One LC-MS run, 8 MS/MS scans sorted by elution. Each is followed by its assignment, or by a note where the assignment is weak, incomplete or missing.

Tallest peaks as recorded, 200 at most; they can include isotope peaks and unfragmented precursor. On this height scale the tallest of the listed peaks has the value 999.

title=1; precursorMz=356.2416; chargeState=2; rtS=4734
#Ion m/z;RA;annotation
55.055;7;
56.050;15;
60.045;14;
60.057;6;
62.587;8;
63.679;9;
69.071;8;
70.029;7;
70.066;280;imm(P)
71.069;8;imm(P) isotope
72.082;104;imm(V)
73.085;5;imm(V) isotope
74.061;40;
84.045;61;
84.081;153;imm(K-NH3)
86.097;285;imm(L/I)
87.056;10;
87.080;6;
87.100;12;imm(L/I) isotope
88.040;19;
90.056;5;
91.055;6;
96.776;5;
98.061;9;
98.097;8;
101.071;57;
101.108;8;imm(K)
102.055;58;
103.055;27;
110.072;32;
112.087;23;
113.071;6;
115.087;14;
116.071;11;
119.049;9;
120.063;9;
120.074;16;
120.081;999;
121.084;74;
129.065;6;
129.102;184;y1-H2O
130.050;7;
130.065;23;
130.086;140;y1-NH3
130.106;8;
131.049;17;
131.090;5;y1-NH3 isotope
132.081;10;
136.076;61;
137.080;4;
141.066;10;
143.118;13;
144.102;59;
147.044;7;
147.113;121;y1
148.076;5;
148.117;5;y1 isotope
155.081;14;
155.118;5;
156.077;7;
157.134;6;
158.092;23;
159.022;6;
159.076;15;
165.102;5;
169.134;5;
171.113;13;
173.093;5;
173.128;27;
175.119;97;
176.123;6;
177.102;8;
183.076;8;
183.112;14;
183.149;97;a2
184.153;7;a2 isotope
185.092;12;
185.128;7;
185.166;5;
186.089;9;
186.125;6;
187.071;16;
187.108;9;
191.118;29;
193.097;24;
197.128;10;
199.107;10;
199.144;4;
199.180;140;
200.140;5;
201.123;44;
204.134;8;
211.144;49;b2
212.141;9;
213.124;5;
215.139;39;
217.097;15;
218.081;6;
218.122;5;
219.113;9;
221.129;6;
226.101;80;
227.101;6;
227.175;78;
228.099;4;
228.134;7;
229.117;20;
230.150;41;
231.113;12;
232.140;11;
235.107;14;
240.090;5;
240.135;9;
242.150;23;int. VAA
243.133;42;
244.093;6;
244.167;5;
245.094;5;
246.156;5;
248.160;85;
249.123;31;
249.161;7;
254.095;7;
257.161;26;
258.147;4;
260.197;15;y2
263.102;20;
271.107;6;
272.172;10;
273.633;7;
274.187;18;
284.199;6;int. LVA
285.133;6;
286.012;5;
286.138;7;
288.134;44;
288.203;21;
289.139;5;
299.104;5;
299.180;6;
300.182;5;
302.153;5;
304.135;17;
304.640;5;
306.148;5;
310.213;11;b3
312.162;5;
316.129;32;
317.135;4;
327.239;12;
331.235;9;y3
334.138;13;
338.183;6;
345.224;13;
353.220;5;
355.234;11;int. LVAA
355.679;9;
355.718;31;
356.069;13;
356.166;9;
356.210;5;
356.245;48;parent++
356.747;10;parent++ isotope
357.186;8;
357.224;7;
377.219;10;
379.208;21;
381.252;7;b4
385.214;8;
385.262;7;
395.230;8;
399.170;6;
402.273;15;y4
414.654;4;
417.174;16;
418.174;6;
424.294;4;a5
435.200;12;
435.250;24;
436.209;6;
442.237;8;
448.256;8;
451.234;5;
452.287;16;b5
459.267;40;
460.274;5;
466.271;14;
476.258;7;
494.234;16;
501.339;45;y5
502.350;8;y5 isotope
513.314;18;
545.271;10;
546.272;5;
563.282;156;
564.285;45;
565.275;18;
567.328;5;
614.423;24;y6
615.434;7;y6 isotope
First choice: PLVAAIK
Confidence: probable, 90%
Theoretical neutral mass: 710.4691 Da
Error: -0.6 ppm
Share of listed intensity explained: 31%

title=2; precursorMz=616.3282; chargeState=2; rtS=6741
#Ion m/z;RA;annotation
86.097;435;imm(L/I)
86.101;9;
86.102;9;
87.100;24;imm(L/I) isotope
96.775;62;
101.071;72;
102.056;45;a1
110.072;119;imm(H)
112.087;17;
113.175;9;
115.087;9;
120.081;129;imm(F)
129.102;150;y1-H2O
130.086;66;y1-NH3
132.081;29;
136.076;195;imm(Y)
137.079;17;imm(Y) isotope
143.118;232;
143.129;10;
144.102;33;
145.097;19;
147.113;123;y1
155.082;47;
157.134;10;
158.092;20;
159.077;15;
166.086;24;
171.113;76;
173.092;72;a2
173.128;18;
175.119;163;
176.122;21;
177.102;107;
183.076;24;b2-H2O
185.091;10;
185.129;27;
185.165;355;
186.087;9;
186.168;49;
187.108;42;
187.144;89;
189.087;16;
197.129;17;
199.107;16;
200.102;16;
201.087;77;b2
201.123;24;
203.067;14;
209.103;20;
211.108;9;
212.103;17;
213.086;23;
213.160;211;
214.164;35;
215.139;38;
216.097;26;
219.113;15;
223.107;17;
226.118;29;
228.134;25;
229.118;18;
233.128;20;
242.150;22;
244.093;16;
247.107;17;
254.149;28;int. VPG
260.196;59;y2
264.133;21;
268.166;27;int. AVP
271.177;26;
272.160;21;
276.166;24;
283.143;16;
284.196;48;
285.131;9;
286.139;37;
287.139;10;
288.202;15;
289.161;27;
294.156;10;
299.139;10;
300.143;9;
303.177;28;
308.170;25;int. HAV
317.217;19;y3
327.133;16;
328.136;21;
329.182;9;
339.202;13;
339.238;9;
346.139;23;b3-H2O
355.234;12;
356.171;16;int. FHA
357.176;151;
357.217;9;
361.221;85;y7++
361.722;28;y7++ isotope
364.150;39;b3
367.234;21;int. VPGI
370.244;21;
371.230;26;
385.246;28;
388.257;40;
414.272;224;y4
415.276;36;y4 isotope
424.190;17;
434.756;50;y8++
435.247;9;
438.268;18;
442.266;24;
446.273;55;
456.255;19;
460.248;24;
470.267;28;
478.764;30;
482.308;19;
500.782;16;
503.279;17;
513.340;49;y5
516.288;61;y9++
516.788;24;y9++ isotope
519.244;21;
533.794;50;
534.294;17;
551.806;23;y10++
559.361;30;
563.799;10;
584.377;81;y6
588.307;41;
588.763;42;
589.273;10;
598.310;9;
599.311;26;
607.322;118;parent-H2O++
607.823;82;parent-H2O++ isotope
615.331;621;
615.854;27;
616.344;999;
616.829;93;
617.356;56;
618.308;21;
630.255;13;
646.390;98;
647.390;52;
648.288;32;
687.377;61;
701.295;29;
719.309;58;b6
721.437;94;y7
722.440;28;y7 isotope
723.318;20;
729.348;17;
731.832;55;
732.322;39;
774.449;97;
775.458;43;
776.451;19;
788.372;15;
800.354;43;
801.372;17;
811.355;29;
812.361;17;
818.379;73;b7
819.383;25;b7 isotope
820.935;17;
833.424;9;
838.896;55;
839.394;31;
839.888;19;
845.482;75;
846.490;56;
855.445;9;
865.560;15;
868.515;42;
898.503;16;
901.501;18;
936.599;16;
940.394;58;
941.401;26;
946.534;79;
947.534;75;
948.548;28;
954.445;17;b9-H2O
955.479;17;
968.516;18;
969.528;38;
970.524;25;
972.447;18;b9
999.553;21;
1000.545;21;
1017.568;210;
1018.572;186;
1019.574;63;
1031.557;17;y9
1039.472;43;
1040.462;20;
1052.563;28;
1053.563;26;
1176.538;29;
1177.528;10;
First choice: EAYFHAVPGIK
Confidence: favoured, 75%
Also possible: EAYFHAVPGLK (outside chance, 25%)

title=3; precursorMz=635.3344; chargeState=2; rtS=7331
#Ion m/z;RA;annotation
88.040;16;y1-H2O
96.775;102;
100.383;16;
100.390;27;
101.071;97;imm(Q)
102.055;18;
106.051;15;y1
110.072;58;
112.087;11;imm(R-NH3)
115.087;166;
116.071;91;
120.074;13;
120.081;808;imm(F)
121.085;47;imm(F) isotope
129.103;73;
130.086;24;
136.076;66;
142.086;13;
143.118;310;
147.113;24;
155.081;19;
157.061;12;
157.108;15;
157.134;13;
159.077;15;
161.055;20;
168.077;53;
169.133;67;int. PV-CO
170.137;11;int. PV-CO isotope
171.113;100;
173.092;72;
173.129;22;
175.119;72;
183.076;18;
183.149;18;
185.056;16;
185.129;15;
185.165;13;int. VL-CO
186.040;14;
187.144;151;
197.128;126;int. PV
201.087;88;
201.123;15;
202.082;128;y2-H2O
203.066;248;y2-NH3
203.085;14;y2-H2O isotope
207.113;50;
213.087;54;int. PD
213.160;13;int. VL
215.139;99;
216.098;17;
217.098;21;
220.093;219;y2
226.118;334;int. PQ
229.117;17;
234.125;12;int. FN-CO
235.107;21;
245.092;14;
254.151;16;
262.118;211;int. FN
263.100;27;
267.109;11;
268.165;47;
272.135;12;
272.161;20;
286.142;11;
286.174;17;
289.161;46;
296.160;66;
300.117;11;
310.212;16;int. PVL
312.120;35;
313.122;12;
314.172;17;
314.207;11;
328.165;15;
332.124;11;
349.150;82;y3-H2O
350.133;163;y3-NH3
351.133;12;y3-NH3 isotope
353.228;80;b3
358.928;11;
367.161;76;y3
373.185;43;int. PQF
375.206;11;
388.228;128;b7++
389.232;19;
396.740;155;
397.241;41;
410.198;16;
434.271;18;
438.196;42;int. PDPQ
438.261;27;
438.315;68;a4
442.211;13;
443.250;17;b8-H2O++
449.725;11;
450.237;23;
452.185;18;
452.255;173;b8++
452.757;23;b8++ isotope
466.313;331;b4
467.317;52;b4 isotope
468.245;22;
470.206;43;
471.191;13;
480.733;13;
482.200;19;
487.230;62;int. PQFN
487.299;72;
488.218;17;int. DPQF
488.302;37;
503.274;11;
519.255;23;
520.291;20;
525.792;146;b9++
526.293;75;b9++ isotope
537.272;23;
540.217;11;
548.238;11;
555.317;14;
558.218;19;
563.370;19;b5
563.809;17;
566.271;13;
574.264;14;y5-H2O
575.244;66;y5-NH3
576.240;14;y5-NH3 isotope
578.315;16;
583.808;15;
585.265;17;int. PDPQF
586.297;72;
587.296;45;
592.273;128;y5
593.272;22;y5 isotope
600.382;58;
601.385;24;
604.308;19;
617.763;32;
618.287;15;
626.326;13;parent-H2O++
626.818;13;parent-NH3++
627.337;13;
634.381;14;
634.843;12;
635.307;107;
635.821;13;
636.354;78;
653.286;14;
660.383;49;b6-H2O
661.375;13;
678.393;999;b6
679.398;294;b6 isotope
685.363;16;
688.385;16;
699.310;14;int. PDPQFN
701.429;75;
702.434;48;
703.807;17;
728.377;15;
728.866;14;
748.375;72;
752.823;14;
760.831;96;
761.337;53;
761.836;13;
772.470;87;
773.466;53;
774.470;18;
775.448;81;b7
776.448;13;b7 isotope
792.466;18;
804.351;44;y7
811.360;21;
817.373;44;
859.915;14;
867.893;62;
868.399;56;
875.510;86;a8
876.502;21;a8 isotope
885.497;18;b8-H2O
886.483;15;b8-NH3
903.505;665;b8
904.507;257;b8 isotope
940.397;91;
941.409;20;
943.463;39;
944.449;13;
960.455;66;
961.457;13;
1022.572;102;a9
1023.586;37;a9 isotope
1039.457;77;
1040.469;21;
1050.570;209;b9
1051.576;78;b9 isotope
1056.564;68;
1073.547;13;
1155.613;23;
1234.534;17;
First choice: RPVLPDPQFNS
Confidence: secure, 99%
Theoretical neutral mass: 1268.6513 Da
Error: +2.3 ppm
Share of listed intensity explained: 60%

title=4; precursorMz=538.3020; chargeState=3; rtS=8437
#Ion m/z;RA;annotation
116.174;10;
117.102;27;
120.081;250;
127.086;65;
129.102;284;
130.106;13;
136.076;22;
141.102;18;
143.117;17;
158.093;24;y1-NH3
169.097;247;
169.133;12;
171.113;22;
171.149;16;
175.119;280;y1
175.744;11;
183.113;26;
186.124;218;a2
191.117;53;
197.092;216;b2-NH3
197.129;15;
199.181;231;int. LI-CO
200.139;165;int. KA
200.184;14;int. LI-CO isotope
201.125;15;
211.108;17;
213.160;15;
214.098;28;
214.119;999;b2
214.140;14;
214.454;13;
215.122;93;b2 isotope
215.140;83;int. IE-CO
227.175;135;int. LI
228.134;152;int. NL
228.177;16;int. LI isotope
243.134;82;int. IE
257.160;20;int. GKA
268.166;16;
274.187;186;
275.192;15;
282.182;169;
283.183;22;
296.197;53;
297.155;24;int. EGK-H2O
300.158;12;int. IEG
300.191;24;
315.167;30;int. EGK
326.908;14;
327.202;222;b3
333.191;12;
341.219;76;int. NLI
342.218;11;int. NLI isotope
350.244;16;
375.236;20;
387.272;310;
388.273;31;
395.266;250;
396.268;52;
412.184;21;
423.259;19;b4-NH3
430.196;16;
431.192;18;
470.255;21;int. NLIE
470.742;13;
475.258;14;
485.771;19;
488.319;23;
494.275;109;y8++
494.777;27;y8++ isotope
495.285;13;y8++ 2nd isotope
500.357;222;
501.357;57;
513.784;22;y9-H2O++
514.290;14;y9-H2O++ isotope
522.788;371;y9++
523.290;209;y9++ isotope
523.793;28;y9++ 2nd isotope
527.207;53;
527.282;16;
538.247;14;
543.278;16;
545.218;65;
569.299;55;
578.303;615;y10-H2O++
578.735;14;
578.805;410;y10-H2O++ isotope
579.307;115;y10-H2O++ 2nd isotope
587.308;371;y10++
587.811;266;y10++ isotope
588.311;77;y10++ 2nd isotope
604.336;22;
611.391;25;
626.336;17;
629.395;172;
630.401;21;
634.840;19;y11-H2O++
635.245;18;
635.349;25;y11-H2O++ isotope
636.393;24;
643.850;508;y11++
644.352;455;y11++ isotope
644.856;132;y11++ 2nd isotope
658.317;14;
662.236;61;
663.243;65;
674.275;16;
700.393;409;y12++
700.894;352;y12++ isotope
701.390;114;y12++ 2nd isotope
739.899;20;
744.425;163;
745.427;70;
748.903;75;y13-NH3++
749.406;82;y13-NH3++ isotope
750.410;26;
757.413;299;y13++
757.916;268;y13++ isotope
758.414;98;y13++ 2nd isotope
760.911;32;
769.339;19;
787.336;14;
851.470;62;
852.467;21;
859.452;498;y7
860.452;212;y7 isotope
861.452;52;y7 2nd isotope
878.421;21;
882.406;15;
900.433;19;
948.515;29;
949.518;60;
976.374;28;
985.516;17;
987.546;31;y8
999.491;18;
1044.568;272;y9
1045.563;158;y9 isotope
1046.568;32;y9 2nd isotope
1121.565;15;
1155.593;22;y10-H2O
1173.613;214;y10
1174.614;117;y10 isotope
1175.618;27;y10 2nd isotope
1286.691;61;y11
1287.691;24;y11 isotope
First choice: VNLIEGKAD(me)ELLER
Confidence: outside chance, 35%
Also possible: VNLIEGKADE(me)LLER (outside chance, 25%); VNLIEGKADELLE(me)R (outside chance, 25%); another sequence or form (outside chance, 15%)

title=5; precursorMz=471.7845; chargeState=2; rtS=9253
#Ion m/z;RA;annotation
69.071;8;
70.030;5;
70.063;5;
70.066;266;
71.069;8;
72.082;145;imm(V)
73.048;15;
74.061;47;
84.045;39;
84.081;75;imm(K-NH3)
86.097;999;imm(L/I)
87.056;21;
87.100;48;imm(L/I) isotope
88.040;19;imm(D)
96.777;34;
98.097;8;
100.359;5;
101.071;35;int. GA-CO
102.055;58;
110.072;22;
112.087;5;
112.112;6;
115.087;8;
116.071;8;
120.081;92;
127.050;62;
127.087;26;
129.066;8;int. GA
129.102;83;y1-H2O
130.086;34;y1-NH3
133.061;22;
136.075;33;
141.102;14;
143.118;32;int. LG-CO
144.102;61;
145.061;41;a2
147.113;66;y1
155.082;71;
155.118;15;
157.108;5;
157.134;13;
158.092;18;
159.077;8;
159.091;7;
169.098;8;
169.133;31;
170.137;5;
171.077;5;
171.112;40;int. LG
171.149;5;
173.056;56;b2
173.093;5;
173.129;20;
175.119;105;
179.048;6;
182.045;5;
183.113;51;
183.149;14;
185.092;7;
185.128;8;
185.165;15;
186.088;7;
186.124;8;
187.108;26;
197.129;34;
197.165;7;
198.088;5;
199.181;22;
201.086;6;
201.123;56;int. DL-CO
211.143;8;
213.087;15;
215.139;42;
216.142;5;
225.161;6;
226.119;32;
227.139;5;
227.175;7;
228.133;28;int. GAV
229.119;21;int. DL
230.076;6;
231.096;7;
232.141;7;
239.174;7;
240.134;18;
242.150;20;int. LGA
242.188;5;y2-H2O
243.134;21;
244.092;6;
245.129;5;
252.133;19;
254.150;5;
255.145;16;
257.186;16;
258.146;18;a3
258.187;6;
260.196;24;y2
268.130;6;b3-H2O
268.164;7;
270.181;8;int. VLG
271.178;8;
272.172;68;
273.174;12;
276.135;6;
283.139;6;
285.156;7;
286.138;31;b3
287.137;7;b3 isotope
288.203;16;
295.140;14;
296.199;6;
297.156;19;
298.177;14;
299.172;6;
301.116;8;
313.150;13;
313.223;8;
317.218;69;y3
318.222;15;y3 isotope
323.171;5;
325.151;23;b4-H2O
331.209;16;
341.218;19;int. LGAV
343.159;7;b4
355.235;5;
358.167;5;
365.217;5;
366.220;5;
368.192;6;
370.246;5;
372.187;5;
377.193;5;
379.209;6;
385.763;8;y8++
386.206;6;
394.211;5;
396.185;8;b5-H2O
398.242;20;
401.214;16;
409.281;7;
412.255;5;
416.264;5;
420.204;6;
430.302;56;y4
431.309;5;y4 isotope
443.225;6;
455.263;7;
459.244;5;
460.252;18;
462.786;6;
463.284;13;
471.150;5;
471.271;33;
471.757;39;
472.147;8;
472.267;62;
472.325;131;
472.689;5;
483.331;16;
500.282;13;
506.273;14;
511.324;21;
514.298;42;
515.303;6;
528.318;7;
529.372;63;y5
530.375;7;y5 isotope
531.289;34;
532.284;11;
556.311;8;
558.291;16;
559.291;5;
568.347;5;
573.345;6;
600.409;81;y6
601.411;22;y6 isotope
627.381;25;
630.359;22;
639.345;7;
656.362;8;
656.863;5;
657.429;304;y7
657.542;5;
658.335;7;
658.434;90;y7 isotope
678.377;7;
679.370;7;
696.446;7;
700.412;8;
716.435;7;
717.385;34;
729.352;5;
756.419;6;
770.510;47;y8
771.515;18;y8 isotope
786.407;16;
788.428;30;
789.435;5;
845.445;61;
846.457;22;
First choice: GDLGAVLGLK
Confidence: secure, 99%
Theoretical neutral mass: 941.5546 Da
Error: -0.1 ppm
Share of listed intensity explained: 49%

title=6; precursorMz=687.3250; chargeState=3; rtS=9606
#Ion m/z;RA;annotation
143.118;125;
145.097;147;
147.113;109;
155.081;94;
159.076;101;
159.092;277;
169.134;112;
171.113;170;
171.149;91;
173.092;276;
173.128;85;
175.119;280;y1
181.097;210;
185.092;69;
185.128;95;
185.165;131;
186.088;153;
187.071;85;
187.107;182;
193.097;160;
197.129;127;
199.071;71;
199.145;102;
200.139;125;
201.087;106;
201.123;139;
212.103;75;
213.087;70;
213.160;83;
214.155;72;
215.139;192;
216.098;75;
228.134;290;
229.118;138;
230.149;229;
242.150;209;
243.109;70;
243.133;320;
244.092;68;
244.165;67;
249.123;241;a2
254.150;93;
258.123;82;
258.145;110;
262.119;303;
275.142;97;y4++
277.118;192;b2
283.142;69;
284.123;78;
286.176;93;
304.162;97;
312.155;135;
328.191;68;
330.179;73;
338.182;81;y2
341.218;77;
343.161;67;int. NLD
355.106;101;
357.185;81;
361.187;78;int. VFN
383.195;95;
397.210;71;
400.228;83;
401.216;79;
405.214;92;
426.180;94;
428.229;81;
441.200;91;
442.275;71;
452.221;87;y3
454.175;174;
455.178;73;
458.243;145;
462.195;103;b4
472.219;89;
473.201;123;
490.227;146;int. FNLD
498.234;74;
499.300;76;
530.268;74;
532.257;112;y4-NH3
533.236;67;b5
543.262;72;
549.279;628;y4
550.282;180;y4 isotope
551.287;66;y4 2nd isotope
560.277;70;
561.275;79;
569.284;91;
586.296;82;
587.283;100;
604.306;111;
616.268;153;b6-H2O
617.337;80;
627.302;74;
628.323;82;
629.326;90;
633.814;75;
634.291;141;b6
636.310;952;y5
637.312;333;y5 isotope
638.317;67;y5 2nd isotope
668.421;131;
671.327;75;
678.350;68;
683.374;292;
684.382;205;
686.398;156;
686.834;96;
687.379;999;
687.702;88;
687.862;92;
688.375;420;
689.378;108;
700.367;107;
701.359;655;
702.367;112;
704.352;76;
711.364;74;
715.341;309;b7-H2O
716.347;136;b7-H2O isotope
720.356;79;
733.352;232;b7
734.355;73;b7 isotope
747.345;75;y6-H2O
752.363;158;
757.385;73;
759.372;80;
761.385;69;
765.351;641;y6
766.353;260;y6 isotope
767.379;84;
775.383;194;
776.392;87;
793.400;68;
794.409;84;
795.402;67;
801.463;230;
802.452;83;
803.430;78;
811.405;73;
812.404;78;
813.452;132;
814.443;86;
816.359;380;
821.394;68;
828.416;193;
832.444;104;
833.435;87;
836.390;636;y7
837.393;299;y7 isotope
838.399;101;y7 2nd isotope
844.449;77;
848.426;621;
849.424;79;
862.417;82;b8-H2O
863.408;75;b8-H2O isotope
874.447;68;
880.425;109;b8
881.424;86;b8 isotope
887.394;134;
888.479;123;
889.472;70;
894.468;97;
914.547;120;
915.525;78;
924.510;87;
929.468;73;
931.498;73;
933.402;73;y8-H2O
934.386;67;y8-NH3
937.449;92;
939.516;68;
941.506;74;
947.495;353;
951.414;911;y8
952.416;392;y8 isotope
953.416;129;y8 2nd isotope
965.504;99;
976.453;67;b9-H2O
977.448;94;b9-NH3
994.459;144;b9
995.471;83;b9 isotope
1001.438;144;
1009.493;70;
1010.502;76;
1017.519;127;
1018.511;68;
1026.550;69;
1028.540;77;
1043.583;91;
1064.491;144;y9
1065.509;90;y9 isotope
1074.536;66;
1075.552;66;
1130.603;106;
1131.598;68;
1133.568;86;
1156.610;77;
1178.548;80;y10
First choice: FEGQATVFNLDAESPNYR at M+2
Confidence: secure, 99%
Theoretical neutral mass: 2056.9490 Da
Share of listed intensity explained: 33%

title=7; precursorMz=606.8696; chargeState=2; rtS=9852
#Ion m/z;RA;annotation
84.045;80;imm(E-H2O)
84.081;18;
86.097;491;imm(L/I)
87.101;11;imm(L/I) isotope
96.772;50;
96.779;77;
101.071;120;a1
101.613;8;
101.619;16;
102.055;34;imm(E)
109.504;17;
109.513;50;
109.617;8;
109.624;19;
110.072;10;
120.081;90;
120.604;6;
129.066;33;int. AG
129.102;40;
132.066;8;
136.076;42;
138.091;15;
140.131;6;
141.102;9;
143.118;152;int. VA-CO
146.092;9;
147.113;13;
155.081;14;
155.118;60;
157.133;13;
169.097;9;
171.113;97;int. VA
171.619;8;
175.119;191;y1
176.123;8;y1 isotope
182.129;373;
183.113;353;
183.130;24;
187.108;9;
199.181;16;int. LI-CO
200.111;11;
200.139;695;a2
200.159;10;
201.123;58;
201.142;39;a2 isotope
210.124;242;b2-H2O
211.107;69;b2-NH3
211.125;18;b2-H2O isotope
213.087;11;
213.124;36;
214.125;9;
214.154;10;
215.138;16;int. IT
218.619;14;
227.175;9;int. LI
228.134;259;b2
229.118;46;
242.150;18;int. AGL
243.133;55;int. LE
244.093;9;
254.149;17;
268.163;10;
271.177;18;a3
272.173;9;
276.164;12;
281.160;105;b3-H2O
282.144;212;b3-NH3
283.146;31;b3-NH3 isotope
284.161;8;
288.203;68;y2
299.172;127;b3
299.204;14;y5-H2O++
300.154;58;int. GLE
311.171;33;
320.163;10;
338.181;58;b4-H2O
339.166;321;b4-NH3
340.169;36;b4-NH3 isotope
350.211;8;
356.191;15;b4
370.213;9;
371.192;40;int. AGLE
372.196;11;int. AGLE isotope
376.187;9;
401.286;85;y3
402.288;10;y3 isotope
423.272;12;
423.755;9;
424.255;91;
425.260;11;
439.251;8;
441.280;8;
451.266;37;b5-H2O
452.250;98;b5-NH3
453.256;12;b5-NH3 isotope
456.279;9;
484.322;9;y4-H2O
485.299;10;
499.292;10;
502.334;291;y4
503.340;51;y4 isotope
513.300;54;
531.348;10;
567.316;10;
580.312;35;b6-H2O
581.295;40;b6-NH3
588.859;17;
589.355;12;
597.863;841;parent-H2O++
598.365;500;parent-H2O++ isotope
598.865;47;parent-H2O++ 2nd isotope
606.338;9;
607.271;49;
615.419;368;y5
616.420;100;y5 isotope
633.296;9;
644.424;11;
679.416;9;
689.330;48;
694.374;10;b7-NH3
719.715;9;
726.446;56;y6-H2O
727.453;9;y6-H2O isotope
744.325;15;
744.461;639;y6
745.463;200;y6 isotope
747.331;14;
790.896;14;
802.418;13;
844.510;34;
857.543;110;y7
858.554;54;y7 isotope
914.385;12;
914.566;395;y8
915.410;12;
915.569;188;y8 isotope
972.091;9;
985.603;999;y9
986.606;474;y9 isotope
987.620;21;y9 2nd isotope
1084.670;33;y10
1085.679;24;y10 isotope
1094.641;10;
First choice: QVAGLEITLIR
Confidence: secure, 99%
Theoretical neutral mass: 1211.7238 Da
Error: +0.7 ppm
Share of listed intensity explained: 81%

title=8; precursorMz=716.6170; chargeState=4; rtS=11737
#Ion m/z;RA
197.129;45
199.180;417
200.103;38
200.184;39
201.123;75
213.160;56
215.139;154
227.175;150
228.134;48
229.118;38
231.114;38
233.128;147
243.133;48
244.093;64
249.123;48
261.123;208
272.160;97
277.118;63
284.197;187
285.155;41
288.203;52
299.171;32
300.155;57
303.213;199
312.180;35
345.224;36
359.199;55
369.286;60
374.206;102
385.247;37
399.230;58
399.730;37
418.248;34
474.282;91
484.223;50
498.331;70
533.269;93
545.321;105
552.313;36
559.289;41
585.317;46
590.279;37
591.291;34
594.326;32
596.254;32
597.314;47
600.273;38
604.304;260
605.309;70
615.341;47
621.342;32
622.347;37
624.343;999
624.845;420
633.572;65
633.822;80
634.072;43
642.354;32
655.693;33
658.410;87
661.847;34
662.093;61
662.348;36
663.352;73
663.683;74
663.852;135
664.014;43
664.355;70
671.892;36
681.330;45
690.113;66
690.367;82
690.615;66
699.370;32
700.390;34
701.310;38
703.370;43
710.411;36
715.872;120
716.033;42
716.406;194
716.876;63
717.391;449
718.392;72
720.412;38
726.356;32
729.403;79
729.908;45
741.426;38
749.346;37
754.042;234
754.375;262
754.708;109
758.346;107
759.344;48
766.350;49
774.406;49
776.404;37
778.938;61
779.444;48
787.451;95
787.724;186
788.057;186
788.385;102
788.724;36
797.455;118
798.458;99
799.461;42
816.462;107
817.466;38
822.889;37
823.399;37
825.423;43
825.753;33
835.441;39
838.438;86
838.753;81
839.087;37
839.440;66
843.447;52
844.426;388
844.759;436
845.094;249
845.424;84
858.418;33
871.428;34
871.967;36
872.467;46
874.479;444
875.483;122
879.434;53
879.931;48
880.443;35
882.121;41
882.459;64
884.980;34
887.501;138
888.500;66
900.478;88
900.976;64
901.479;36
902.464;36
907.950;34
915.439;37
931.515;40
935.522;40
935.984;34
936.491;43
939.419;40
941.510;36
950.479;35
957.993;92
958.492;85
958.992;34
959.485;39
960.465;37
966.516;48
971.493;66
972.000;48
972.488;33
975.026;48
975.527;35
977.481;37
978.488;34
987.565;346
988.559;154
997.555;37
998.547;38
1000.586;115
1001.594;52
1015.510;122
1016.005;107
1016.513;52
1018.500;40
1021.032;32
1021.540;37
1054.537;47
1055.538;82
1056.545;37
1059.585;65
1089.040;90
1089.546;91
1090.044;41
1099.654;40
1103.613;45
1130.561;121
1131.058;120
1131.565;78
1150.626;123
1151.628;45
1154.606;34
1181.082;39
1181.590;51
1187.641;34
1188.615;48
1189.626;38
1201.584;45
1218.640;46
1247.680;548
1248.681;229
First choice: no confident match

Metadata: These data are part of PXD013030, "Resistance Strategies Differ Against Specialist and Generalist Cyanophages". Conditions of this sample: organism: Synechococcus; treatment: cyanophage infection. Digest: trypsin. The instrument was Q Exactive, and the fragmentation method was HCD.